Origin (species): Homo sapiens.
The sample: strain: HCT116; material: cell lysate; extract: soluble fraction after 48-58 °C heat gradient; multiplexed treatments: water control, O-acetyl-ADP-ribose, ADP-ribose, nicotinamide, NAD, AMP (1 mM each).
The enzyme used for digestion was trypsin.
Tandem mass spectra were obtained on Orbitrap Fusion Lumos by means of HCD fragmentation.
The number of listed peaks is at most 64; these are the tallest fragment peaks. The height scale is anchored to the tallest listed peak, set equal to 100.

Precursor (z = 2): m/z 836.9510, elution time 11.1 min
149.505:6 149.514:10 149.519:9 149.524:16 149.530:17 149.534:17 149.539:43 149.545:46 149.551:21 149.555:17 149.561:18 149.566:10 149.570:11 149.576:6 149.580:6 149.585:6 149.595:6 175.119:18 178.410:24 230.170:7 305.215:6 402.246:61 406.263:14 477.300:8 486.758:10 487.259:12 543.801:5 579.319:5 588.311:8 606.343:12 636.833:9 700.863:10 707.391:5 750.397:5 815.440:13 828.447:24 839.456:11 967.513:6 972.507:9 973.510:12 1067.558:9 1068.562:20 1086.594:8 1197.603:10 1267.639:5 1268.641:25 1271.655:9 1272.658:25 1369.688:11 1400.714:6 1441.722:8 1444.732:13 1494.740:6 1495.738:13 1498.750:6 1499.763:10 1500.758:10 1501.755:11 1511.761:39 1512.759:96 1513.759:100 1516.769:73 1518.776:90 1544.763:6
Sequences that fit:
#1 [+304.2071]-TAETQHIADQVR [high]
Modifications: a TMTpro tag on the N-terminus | Mass error: +0.6 ppm | Intensity explained: 18% | Backbone bonds with an ion: 8 of 11 | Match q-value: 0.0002 | Precursor neutral mass: 1671.887 Da | Order taken from the database: Q5-H6, A8-D9, Q10-V11
Annotation: y1 = 175.119; tag ion = 305.215; y3 = 402.246; b1 = 406.263; b2 = 477.300; b6²⁺ = 486.758; b6²⁺ 13C = 487.259; y5 = 588.311; b3 = 606.343; b4 = 707.391; b6 = 972.507; y9 = 1067.558; b7-NH3 = 1068.562; y11 = 1267.639; b9 = 1271.655